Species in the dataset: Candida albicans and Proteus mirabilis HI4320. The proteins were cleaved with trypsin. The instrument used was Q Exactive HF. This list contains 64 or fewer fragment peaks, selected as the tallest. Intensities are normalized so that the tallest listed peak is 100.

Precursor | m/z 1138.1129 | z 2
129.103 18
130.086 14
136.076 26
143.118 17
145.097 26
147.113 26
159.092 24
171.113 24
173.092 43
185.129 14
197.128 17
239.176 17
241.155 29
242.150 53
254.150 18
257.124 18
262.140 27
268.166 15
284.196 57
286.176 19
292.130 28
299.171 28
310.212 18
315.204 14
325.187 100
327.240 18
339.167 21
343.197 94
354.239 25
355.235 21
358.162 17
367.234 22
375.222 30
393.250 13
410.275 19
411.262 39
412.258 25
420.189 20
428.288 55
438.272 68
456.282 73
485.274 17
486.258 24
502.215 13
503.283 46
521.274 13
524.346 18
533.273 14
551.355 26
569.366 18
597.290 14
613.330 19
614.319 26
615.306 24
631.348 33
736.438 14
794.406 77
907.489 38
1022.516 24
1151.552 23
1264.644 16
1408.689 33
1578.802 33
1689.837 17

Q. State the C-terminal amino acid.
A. The residue is lysine (K).

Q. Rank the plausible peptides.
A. TALGLLQGLGSLEDIYQQLDK, 99%

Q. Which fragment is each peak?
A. 147.113 y1; 262.140 y2; 375.222 y3; 503.283 y4; 794.406 y6; 907.489 y7; 1022.516 y8; 1151.552 y9; 1264.644 y10; 1408.689 y12; 1578.802 y14; 173.092 b2; 286.176 b3; 343.197 b4; 456.282 b5; 569.366 b6; 129.103 y1-H2O; 130.086 y1-NH3; 485.274 y4-H2O; 486.258 y4-NH3; 613.330 y5-H2O; 614.319 y5-NH3; 1689.837 y15-NH3; 268.166 b3-H2O; 325.187 b4-H2O; 438.272 b5-H2O; 551.355 b6-H2O; 736.438 b8-H2O; 145.097 a2; 315.204 a4; 428.288 a5; 143.118 int LG-CO; 171.113 int LG; 185.129 int AL; 242.150 int LQ; 257.124 int QQ; 284.196 int LGL; 292.130 int YQ; 299.171 int LQG; 355.235 int LLQ; 358.162 int LED; 412.258 int GLLQ; 420.189 int YQQ; 533.273 int IYQQ; 136.076 imm(Y)

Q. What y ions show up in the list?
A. y1, y2, y3, y4, y6, y7, y8, y9, y10, y12 and y14.

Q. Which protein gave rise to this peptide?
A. DNA polymerase I (polA, B4EZ66, Proteus mirabilis), residues 200 to 220.

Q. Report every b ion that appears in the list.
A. b2, b3, b4, b5 and b6.